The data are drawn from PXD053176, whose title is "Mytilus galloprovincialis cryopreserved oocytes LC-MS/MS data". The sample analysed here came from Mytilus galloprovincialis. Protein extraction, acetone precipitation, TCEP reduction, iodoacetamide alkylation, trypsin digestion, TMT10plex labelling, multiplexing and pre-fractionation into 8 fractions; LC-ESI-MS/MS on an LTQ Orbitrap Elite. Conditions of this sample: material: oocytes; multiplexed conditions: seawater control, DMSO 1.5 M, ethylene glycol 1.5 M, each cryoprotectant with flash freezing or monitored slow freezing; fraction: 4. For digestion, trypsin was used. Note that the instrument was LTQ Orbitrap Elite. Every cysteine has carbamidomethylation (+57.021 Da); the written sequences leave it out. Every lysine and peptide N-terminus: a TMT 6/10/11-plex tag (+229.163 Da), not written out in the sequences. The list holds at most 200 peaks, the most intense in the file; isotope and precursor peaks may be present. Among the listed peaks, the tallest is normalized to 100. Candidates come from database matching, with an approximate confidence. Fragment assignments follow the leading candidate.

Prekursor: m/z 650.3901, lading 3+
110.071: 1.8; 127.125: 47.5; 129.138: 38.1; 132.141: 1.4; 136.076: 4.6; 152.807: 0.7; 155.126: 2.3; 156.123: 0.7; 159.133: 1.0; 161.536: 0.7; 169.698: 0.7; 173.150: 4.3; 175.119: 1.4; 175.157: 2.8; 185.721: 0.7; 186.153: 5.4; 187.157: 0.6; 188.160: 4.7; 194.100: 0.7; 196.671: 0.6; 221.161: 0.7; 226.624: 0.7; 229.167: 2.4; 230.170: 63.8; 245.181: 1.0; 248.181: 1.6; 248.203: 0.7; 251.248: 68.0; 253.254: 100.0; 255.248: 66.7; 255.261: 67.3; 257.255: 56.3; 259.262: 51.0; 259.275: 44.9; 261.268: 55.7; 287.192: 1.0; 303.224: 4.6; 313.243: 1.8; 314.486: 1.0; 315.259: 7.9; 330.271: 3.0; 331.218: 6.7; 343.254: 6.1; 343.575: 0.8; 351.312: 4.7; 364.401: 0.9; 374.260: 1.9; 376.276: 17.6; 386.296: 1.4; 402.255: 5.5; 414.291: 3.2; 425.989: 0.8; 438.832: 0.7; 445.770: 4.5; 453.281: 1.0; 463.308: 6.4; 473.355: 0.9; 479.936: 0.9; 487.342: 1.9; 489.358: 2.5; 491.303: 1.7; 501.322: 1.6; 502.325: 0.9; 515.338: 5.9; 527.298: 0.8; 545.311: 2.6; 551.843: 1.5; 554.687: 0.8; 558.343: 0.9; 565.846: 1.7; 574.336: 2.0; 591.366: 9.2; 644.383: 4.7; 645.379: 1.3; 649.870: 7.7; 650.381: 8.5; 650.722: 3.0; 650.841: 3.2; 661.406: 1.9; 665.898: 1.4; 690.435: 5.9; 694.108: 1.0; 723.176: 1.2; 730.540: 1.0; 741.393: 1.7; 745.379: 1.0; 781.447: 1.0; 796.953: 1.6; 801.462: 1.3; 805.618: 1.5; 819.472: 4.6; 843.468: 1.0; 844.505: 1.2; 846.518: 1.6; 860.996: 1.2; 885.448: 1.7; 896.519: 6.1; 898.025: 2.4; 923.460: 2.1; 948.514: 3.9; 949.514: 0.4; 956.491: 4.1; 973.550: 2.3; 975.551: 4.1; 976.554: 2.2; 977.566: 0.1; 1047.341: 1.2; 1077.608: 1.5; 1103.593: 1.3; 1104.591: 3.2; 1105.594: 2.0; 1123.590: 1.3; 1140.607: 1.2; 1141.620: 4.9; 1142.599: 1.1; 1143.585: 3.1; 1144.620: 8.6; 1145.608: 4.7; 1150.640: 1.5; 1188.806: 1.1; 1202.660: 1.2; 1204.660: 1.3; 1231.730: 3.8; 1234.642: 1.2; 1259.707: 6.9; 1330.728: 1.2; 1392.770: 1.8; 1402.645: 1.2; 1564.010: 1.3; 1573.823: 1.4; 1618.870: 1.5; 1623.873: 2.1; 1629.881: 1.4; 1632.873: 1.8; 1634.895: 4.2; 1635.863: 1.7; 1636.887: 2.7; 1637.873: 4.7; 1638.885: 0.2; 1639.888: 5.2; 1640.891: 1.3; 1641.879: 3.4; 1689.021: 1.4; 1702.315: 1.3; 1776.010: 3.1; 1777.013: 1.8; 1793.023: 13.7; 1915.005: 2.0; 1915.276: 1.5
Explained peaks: reporter ion 127.125, reporter ion 129.138, tag ion 230.170, a1 303.224, b1 331.218, a2 374.260, y1 376.276, b2 402.255, y2 463.308, a3 487.342, b5^2+ 501.322, b3 515.338, b6^2+ 565.846, y3-NH3 574.336, y3 591.366, b4 644.383, y4 690.435, y5-H2O 801.462, y5 819.472, y6 948.514, y6 iso1 949.514
Best candidate: TALEKEEVQSK (0.90)
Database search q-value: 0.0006
Neutral mass: 1948.148 Da